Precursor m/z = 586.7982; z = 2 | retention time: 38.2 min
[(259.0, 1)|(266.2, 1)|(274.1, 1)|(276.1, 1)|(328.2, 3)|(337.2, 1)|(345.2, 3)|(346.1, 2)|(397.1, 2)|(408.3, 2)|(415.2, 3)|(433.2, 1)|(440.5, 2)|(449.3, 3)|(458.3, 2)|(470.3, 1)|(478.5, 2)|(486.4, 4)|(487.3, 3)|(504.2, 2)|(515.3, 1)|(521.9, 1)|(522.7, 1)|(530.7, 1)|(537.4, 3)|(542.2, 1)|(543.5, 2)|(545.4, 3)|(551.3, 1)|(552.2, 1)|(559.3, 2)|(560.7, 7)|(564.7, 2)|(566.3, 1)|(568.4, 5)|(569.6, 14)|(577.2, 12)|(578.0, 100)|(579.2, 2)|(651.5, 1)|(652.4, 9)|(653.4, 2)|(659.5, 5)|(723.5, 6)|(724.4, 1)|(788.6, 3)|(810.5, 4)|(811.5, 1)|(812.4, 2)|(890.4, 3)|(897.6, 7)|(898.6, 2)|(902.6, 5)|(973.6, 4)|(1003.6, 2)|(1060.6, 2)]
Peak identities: 537.4 -> y5, 652.4 -> y6 +D, 723.5 -> y7 +A, 810.5 -> y8 +S, 897.6 -> y9 +S, 449.3 -> y9 2+, 345.2 -> b3-H2O, 890.4 -> b9-NH3, 578.0 -> precursor-H2O 2+, 653.4 -> y6 iso1, 724.4 -> y7 iso1, 811.5 -> y8 iso1, 898.6 -> y9 iso1
Proposed peptide: QFSSADEAALK[Label:13C(6)]
Est. probability: 0.99
PTMs: a heavy SILAC label on K11
Precursor mass error: +0.2 ppm
Matched intensity: 56%
Protein: Methylcrotonoyl-CoA carboxylase beta chain, mitochondrial (MCCC2, Q9HCC0)
Observed mass: 1171.582 Da

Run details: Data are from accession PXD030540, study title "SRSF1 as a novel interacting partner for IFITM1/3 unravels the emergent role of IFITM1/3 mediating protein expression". The sample is from Homo sapiens. Experimental condition: strain: SiHa; material: cell lysate streptavidin pull-down eluate; time: 24 h after transfection; extract: streptavidin affinity purification; silac mix: SBP-IFITM1 pull-down vs SBP-empty vector pull-down. Digested with trypsin. Data were collected with CID fragmentation on LTQ Orbitrap Elite. The fragment scans are low resolution (about ±0.5 m/z).